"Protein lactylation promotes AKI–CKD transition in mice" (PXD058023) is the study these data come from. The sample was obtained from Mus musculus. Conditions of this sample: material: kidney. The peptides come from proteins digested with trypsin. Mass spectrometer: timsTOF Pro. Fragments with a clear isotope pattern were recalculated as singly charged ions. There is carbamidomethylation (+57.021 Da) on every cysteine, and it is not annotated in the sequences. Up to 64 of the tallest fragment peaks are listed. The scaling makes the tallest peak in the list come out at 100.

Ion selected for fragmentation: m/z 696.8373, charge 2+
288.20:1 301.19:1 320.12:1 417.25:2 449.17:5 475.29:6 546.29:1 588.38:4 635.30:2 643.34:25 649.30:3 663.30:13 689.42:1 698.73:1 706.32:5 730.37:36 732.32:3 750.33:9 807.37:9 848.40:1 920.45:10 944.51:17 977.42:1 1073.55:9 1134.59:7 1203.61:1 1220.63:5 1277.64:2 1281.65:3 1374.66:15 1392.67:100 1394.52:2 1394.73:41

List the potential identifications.
DGFEK[+86.0368]SPEELR
Probability correct: 90%

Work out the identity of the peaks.
y2 288.20, y3 417.25, y4 546.29, y5 643.34, y6 730.37, y7 944.51, y8 1073.55, y9 1220.63, y10 1277.64, b3 320.12, b4 449.17, b5 663.30, b6 750.33, b6-18 732.32, a5 635.30, p 1392.67

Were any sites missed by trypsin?
Zero missed sites.

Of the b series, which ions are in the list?
b3, b4, b5 and b6.